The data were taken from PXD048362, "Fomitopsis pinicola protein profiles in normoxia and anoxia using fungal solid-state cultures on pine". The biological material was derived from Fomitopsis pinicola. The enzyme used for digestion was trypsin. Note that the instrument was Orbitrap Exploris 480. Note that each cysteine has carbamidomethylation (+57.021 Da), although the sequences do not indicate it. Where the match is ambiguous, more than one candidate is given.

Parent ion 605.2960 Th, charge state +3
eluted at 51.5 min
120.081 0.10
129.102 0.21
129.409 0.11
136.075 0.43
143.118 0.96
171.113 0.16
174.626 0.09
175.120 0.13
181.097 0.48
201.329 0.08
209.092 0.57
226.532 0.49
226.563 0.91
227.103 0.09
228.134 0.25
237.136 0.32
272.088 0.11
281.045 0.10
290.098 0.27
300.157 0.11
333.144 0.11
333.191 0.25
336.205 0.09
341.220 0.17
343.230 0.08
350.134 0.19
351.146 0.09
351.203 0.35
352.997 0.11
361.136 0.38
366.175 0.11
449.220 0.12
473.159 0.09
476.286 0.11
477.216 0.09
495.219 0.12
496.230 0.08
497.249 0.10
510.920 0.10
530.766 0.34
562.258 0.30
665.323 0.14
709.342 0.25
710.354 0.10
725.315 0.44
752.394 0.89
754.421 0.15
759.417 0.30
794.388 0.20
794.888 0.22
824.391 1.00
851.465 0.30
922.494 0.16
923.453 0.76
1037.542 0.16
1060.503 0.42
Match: EPGLEEVHVVYNDASR
Estimated probability: 0.99
PTMs: none; Molecular formula: C78H120N22O28; Calculated mass: 1812.8642 Da; Precursor error: +1.1 ppm; Matched intensity: 40%; Bond coverage: 10 of 15; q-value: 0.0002; Observed mass: 1812.866 Da; Order not shown by the fragments: E1-P2, E5-V7, N12-D13, A14-S15
Assigned peaks:
m/z 175.120: y1 +R
m/z 333.191: y3 +AS
m/z 562.258: y5 +ND
m/z 725.315: y6 +Y
m/z 824.391: y7 +V
m/z 923.453: y8 +V
m/z 1060.503: y9 +H
m/z 530.766: y9(2+)
m/z 709.342: y12(2+) +EEV
m/z 510.920: y13(3+) +L
m/z 794.388: y14(2+) +G
m/z 227.103: b2 +EP
m/z 209.092: b2-H2O
m/z 300.157: internal-GLE
m/z 336.205: internal-VHV
m/z 366.175: internal-EVH
m/z 495.219: internal-EEVH
m/z 136.075: imm. Y
m/z 794.888: y14(2+) iso1